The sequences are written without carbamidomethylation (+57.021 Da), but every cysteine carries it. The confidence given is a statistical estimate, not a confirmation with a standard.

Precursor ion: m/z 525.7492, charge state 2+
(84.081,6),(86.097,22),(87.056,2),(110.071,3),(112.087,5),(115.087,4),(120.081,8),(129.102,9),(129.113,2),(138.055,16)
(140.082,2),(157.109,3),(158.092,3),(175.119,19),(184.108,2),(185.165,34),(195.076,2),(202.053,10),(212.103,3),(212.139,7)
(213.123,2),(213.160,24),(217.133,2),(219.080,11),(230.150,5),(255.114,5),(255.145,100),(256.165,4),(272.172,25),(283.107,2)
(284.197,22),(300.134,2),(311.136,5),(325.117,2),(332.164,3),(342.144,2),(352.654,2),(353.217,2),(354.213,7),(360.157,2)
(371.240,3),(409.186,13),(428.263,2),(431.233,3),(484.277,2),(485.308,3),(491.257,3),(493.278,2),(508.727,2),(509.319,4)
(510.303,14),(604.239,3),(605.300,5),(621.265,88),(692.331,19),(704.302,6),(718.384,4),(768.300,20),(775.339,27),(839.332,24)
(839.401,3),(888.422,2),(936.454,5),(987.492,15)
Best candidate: NPFSNTNTR (99%)
Theoretical neutral mass: 1049.4890 Da
Error: -4.9 ppm
Bonds covered: 7 of 8
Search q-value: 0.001
Protein match: Putative Surface associated S-layer protein (NCAV_0187, A0A2K5AP30)
Taxon: Candidatus Nitrosocaldus
Precursor neutral mass: 1049.484 Da
Peptide ends: one end was not made by the enzyme
Interpreted peaks:
y1+	175.119
y4+	491.257
y5+	605.300
y6+	692.331
y7+	839.401
y8+	936.454
b2+	212.103
b7+	775.339
y1-H2O+	157.109
y1-NH3+	158.092
b2-NH3+	195.076
b3-NH3+	342.144
a1+	87.056
a2+	184.108
immonium R-NH3	112.087
immonium F	120.081
immonium R	129.113

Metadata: Species: Candidatus Nitrosocaldus cavascurensis. Membranes isolated by ultracentrifugation, solubilized with DDM, separated on 3-12% blue-native PAGE; bands excised, reduced, alkylated, trypsin digested, StageTip desalted; nanoLC (UltiMate 3000) Q Exactive HF-X, HCD, label-free. Sample conditions: material: cell membrane fraction; medium: freshwater medium with 1 mM ammonium chloride and 1 mM pyruvate; setting: bioreactor batch culture at 68 °C, pH 7.0; extract: n-dodecyl-beta-D-maltoside solubilized membrane proteins, blue-native PAGE gel bands. The protease used was trypsin. The software merged each recognised isotope cluster into one peak at charge 1.